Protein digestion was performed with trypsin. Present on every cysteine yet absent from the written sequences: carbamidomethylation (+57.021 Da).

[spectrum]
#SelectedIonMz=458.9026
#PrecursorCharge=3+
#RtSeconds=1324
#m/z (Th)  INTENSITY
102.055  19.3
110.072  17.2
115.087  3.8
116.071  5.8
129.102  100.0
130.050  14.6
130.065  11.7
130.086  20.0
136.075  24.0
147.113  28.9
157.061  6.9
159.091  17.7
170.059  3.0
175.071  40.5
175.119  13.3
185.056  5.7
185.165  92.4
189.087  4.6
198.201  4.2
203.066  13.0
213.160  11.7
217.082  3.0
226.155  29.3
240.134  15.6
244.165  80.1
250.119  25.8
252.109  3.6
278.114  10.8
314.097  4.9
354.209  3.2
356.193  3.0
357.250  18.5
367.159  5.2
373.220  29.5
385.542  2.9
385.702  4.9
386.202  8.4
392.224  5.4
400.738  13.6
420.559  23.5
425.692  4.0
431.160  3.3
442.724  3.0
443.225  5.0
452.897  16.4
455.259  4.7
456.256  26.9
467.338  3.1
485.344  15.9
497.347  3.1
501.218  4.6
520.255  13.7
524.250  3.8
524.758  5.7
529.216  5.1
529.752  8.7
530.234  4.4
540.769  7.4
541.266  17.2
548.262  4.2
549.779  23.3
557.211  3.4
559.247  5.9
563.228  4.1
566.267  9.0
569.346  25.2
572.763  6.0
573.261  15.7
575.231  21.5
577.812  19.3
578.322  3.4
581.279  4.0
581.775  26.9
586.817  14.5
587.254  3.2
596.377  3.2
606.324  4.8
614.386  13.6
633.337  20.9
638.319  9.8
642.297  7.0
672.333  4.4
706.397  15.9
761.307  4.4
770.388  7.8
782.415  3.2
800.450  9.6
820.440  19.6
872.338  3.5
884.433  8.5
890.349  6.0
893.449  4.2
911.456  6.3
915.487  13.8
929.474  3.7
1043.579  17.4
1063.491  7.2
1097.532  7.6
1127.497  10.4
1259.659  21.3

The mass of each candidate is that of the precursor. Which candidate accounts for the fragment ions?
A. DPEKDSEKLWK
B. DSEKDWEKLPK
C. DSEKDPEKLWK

Selected: B, DSEKDWEKLPK. Totals of matched b and y ions: 2 for A, 15 for B and 8 for C.

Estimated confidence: 0.99
Peak assignments:
y1-H2O: 129.102
y2: 244.165
a2: 175.071
y2-H2O: 226.155
y1: 147.113
y10+++: 420.559
b5: 575.231
y10: 1259.659
y1-NH3: 130.086
immonium E: 102.055
y9-H2O++: 577.812
y3: 357.250
immonium W: 159.091
y8: 1043.579
parent-H2O+++: 452.897
y4: 485.344
y9++: 586.817
y7: 915.487
y6++: 400.738
y5: 614.386
b2: 203.066
b9++: 566.267
b7: 890.349
internal-EKDW: 559.247
b2-H2O: 185.056
y6-NH3++: 392.224
b3-H2O: 314.097
b8-NH3++: 501.218
b6: 761.307
b7-H2O: 872.338
b5-H2O: 557.211
y5-H2O: 596.377
Probably mixed in: VINYNHLM[Oxidation]PTR/3 at m/z 458.57, with y1 175.119, b2 213.160, y3 373.220, y4 520.255, y5 633.337, y7 884.433